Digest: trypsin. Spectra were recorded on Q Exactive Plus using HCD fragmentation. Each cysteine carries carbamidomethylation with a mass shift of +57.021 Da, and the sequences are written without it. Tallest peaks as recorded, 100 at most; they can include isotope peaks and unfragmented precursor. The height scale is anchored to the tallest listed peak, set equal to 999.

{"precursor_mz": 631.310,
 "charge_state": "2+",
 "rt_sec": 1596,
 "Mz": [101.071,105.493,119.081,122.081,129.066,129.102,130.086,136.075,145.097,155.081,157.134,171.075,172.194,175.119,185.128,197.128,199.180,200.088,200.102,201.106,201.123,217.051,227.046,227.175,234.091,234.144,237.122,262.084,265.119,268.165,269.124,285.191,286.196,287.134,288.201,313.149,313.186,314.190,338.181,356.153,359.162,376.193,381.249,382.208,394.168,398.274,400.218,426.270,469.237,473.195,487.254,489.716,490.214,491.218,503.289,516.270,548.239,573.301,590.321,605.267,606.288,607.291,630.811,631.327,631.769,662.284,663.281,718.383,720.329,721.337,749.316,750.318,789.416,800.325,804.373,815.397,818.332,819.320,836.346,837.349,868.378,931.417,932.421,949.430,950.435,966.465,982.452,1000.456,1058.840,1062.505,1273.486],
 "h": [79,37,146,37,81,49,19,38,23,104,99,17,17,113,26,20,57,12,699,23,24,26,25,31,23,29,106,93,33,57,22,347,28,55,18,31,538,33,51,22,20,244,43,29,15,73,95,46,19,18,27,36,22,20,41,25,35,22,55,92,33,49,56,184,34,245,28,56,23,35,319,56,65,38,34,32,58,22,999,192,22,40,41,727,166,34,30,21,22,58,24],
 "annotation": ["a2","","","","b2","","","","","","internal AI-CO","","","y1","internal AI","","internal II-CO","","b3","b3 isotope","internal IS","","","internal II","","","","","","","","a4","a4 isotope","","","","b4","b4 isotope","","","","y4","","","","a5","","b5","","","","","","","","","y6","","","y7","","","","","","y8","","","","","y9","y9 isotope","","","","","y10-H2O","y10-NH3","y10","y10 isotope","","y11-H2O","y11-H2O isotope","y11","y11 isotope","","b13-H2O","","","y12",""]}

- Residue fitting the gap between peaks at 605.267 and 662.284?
  A residue mass of 57.021, that of glycine (G), matches the observed gap of 57.017.

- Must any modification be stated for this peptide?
  Modified: yes (deamidation on N11).

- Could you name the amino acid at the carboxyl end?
  Arginine (R).

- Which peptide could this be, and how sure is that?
  #1 GAAIISSGGGN[+0.9840]GGSR (confidence 0.98)

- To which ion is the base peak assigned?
  Assignment for m/z 836.346: y10, i.e. the last 10 residues (SSGGGNGGSR), charge 1+.